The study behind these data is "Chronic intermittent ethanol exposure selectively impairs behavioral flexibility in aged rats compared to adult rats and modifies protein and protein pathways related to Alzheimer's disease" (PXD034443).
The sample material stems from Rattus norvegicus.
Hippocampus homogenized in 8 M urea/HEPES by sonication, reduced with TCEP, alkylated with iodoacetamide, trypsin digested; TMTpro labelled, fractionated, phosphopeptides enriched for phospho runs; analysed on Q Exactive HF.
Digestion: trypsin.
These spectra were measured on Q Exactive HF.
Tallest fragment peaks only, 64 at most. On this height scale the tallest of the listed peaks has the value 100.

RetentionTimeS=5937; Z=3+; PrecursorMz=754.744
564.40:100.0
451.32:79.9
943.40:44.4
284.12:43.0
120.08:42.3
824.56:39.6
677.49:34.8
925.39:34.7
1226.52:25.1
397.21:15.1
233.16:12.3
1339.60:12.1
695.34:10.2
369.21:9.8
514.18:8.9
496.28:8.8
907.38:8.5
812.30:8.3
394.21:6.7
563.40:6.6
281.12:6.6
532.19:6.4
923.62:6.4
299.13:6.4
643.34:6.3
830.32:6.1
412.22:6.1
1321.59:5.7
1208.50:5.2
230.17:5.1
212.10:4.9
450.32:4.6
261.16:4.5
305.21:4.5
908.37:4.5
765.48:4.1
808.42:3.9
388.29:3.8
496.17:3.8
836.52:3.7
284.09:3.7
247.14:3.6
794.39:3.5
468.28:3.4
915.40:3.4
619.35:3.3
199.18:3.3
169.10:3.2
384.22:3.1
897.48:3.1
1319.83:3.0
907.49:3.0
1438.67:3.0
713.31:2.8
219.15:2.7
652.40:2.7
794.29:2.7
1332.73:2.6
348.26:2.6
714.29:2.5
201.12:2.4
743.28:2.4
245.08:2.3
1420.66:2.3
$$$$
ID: EGDETPNSIPADIVFIIK(+304.21) - almost certain, 99%
Mods: a TMTpro tag on K18 | Bond coverage: 10 of 17 | Organism: Rattus norvegicus
Assignments:
m/z 451.32: y1
m/z 564.40: y2
m/z 677.49: y3
m/z 824.56: y4
m/z 923.62: y5
m/z 1319.83: y9
m/z 532.19: b5
m/z 743.28: b7
m/z 830.32: b8
m/z 943.40: b9
m/z 1226.52: b12
m/z 1339.60: b13
m/z 1438.67: b14
m/z 284.09: b3-H2O
m/z 514.18: b5-H2O
m/z 812.30: b8-H2O
m/z 925.39: b9-H2O
m/z 1208.50: b12-H2O
m/z 1321.59: b13-H2O
m/z 1420.66: b14-H2O
m/z 915.40: a9
m/z 169.10: int PA
m/z 201.12: int SI
m/z 212.10: int PN
m/z 219.15: int VF-CO
m/z 233.16: int FI-CO
m/z 245.08: int DE
m/z 247.14: int VF
m/z 261.16: int FI
m/z 281.12: int PNS-H2O
m/z 284.12: int PAD
m/z 299.13: int PNS
m/z 369.21: int SIPA
m/z 397.21: int IPAD
m/z 412.22: int PNSI
m/z 496.28: int PADIV
m/z 643.34: int PADIVF
m/z 120.08: imm F
m/z 305.21: tag ion